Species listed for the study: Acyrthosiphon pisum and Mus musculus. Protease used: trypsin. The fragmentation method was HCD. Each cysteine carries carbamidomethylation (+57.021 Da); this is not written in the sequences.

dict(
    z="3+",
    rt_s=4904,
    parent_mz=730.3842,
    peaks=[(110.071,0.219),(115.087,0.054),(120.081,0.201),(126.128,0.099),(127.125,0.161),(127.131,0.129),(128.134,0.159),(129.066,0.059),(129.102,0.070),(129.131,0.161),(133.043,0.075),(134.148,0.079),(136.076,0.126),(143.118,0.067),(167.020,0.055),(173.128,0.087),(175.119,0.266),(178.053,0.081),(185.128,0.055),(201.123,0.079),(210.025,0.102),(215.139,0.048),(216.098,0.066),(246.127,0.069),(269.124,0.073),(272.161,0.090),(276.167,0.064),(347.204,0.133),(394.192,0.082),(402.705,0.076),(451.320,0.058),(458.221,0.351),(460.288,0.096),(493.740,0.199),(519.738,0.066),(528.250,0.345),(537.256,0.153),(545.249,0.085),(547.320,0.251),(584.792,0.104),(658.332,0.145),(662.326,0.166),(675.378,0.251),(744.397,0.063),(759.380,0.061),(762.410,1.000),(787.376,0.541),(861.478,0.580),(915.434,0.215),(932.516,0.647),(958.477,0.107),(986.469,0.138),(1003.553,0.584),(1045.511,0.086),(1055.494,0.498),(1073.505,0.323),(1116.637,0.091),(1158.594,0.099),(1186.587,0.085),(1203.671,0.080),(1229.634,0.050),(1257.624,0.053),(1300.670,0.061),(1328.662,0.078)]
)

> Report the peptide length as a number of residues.
20 residues in total.

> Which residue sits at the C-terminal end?
Arginine, symbol R.

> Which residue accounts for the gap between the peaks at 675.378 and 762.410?
The distance between the peaks is 87.032, which fits the residue mass of serine (S), 87.032.

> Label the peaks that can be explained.
175.12	y(1)
276.17	y(2)
347.20	y(3)
460.29	y(4)
547.32	y(5)
675.38	y(6)
762.41	y(7)
861.48	y(8)
932.52	y(9)
1003.55	y(10)
1116.64	y(11)
1203.67	y(12)
545.25	b(4)
658.33	b(5)
787.38	b(6)
394.19	b(6)^2
915.43	b(7)
458.22	b(7)^2
986.47	b(8)
493.74	b(8)^2
1073.51	b(9)
537.26	b(9)^2
1186.59	b(10)
1257.62	b(11)
1328.66	b(12)
744.40	y(7)-H2O
1055.49	b(9)-H2O
528.25	b(9)-H2O^2
584.79	b(10)-H2O^2
133.04	a(1)
246.13	a(2)
759.38	a(6)
958.48	a(8)
1045.51	a(9)
1158.59	a(10)
1229.63	a(11)
1300.67	a(12)
173.13	int. SL-CO
185.13	int. LA
201.12	int. SL
216.10	int. SQ
272.16	int. ASL

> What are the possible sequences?
CIRDIEQASLAAVSQSLATR 0.99

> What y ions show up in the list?
y1, y2, y3, y4, y5, y6, y7, y8, y9, y10, y11 and y12.